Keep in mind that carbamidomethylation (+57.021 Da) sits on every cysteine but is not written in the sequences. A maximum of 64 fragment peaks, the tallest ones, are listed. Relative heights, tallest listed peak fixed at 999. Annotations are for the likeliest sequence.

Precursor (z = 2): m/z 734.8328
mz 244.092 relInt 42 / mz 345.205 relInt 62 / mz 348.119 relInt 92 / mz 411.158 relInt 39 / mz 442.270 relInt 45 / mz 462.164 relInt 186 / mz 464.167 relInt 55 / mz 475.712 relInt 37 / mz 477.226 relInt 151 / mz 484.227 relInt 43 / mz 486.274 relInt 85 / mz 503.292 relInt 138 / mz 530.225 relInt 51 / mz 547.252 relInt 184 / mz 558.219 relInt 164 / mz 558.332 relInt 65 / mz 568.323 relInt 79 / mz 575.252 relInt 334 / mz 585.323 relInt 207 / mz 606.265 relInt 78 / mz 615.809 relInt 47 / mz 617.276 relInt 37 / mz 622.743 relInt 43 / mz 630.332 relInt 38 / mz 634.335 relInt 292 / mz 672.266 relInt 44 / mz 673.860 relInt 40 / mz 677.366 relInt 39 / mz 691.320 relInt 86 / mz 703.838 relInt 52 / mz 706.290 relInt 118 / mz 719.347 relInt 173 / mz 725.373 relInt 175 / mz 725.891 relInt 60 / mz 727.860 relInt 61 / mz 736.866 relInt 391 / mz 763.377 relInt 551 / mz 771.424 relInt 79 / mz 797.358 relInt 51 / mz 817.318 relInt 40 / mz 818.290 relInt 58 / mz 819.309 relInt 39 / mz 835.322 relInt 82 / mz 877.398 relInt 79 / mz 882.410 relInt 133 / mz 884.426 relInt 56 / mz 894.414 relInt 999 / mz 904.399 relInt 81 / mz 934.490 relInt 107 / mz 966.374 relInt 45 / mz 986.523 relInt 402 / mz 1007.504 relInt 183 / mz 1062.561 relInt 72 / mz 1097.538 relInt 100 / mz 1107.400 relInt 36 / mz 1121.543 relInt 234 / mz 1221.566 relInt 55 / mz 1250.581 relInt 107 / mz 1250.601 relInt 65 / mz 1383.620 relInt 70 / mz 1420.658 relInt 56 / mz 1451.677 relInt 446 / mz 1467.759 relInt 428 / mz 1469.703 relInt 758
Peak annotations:
y6: 894.41
y5: 763.38
b5: 575.25
y4: 634.34
y8: 1121.54
b4: 462.16
a5: 547.25
y7: 1007.50
b5-NH3: 558.22
y3: 503.29
b6: 706.29
y9: 1250.58
b3: 348.12
y10 2+: 691.32
y3-NH3: 486.27
b7: 835.32
y6-NH3: 877.40
b7-NH3: 818.29
b8: 966.37
internal-EN: 244.09
b7-H2O: 817.32
y9-NH3 2+: 617.28
Putative peptide: SMENIMEMNK(hib)R (prob. 0.90)
PTMs: hydroxyisobutyrylation on K10
Monoisotopic mass: 1467.6520 Da
Intensity explained: 45%
Backbone bonds with an ion: 8 of 10
Protein match: Disks large homolog 1 (Dlg1, Q811D0)
Protein positions: 835-845
Organism: Mus musculus
Order not shown by the fragments: N9-R11

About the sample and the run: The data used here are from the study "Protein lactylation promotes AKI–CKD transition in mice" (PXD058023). The sample analysed here came from Mus musculus. Sample conditions: material: kidney. Proteins were proteolysed with trypsin. For these measurements the instrument was timsTOF Pro. The software merged each recognised isotope cluster into one peak at charge 1.